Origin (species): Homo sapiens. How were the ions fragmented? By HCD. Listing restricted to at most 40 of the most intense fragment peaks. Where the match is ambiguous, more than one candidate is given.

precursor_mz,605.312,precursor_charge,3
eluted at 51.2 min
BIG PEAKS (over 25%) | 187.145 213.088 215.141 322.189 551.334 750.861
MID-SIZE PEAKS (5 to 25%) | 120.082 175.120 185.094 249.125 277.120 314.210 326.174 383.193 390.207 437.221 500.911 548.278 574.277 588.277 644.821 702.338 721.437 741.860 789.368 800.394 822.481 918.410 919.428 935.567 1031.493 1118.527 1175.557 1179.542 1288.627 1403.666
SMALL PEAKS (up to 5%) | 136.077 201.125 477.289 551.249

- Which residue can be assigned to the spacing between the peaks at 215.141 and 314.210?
  The residue mass of valine (V) is 99.068, which matches the gap of 99.069.

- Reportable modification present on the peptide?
  No modifications to list.

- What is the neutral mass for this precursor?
  1812.914 Da, which is the difference m/z − 1.00728 multiplied by 3.

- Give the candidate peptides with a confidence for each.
  TIVPDLGSLESQHDFR - 99%

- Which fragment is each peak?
  a2+ = 187.145, b2+ = 215.141, y13++ = 750.861, y2+ = 322.189, int. PD = 213.088, y13+++ = 500.911, y10+ = 1175.557, y7+ = 918.410, y11++ = 644.821, y6+ = 789.368, y14++ = 800.394, y5+ = 702.338, y10++ = 588.277, int. PDL = 326.174, y4+ = 574.277, y8+ = 1031.493, imm(F) = 120.082, int. PD-CO = 185.094, y9+ = 1118.527, b3+ = 314.210, y12+ = 1403.666, y1+ = 175.120, y11+ = 1288.627, y13-H2O++ = 741.860, int. PDLG = 383.193, y3+ = 437.221, y9-NH3++ = 551.249, int. SL = 201.125